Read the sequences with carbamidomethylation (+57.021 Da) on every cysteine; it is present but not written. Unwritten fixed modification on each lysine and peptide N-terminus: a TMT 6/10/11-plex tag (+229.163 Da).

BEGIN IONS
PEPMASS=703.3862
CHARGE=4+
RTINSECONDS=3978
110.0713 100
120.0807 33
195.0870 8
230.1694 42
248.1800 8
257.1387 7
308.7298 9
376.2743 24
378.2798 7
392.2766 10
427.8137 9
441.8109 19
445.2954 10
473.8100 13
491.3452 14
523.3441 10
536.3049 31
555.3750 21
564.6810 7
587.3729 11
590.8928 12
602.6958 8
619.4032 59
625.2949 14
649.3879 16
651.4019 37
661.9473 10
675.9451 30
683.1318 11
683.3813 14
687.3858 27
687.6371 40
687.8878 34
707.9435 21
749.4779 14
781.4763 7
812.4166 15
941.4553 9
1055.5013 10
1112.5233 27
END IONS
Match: M[Oxidation]KLVVQAGLFHGNEM[Dioxidation]LCK (90%)
Modifications: oxidation on M1 and dioxidation on M15 | Chemical formula: C115[13C]12H211N28[15N]3O33S3 | Precursor mass error: -3.7 ppm | Intensity explained: 66% | Bond coverage: 13 of 17 | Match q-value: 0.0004 | Measured neutral mass: 2809.516 Da | Residues the ladder does not order: M1-V4, A7-G8
Peaks accounted for: 110.0713: Imm-H; 230.1694: tag ion; 687.6371: precursor-64^4 iso1; 651.4019: b8^2; 687.8878: precursor-64^4 iso2; 120.0807: Imm-F; 536.3049: y2; 687.3858: precursor-64^4; 1112.5233: y7; 376.2743: y1; 707.9435: b9^2; 649.3879: y3; 812.4166: y4; 625.2949: y8^2; 473.8100: b4^2; 587.3729: b6^2; 1055.5013: y6; 523.3441: b5^2; 941.4553: y5; 195.0870: int HG; 781.4763: b10^2

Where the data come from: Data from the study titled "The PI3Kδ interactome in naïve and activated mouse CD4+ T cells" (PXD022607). The sample comes from Mus musculus. The protease used was trypsin. MS2 spectra: HCD, acquired on Q Exactive Plus.